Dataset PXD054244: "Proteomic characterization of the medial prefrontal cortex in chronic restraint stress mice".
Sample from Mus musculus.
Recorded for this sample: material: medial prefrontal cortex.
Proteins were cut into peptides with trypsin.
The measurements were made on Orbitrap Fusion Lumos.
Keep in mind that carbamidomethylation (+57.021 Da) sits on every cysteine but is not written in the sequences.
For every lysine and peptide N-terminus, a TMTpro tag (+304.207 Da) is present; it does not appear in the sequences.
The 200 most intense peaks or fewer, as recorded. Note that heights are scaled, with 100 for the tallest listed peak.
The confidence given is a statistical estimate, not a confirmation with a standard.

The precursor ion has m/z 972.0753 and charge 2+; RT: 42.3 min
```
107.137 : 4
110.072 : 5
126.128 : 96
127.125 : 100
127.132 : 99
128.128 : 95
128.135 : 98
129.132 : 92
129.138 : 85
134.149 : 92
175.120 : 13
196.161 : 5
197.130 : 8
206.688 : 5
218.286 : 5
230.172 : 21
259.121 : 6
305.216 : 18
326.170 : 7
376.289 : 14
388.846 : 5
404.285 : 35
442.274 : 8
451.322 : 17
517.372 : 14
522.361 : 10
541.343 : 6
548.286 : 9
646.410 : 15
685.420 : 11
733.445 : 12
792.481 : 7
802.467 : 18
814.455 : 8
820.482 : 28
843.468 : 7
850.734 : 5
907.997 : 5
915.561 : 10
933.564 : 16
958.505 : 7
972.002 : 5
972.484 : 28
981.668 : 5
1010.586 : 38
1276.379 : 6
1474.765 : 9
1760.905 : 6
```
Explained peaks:
y1 451.322
y2 522.361
y3 685.420
y4 814.455
y6 1010.586
b1 404.285
b2 517.372
b3 646.410
b4 733.445
b5 820.482
b6 933.564
b5-H2O 802.467
b6-H2O 915.561
a1 376.289
a5 792.481
int. PV 197.130
int. PVE 326.170
intact tag 305.216
reporter ion 126.128
reporter ion 127.125
reporter ion 127.132
reporter ion 128.128
reporter ion 128.135
reporter ion 129.132
reporter ion 129.138
reporter ion 134.149
Top candidate: VIESSIPVEYAK (prob. 99%)
Calculated monoisotopic mass: 1942.1272 Da; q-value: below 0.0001; Neutral mass: 1942.136 Da; Residues whose order the peaks leave open: P7-V8